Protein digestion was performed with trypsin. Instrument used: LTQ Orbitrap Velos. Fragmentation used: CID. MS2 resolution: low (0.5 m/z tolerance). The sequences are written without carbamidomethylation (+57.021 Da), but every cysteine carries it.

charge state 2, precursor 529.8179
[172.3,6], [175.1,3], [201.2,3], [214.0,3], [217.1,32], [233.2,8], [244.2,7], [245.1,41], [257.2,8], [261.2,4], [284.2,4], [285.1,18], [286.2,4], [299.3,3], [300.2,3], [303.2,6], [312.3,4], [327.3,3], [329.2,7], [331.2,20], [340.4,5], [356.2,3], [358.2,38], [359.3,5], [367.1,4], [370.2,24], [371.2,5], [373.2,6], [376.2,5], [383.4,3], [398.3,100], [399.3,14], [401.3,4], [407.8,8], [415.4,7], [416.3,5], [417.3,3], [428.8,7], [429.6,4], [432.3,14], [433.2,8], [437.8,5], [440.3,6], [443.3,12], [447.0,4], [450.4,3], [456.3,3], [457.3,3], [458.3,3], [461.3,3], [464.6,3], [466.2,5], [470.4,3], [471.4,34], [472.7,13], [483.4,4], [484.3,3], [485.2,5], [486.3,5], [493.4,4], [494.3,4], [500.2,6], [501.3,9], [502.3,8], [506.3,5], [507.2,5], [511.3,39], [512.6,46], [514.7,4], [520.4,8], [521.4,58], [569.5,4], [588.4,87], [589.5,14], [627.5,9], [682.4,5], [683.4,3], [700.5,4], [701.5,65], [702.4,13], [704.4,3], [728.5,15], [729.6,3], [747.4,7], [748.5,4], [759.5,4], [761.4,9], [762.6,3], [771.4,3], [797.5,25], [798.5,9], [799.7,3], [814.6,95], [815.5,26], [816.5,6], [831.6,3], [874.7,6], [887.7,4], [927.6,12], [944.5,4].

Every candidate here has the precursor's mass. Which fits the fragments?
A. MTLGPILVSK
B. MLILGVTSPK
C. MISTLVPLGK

B. Compare the matched b and y ions: 5 for A, 14 for B and 7 for C.

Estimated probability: 0.99
Fragment matches: y8 814.6; y6 588.4; y7 701.5; b2 245.1; b3 358.2; b4 471.4; a2 217.1; b8 815.5; b8-H2O or y8-NH3 797.5; y3 331.2; b7 728.5; y4 432.3; y6 13C 589.5; y7 13C 702.4; a4 443.3; y9 927.6; b6 627.5; y2 244.2; b8 13C 816.5; b3 13C 359.3; b7 13C 729.6